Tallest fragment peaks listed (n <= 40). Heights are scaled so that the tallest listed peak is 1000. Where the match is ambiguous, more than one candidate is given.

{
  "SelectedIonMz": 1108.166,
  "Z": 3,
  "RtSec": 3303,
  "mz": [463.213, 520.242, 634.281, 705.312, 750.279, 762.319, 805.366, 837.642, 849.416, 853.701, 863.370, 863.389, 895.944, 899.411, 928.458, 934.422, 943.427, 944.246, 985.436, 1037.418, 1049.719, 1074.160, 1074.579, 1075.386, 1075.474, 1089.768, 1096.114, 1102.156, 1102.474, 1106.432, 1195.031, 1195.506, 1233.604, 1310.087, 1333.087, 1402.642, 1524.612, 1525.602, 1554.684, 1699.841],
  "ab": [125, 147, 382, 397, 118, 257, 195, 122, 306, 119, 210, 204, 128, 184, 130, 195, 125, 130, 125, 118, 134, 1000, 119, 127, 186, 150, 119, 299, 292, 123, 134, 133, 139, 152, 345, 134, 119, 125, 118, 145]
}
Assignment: RGSDELFSTC[Carbamidomethyl]VTN[Deamidated]GPFIMSSNSASAANGNDSK
Certainty: 55%
Other candidates: RGSDELFSTC[Carbamidomethyl]VTNGPFIMSSNSASAANGNDSK isolated at M+1 (20%); RGSDELFSTC[Carbamidomethyl]VTNGPFIMSSN[Deamidated]SASAANGNDSK (15%)
Species: Homo sapiens | Neutral mass: 3321.476 Da
Identified fragments for the first candidate:
463.213 → y4
520.242 → y5
634.281 → y6
705.312 → y7
863.389 → y9
899.411 → y18++
934.422 → y10
985.436 → y20++
1102.156 → precursor-H2O+++
1195.031 → b22++
1333.087 → y26++

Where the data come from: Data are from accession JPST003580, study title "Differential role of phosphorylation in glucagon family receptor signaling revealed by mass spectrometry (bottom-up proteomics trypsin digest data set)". This one is from Homo sapiens. Conditions of this sample: strain: FreeStyle 293-F; material: cells; treatment: biotinylated GCGR antagonist; dose: 1 µM; time: 10 min. Proteins were digested with trypsin.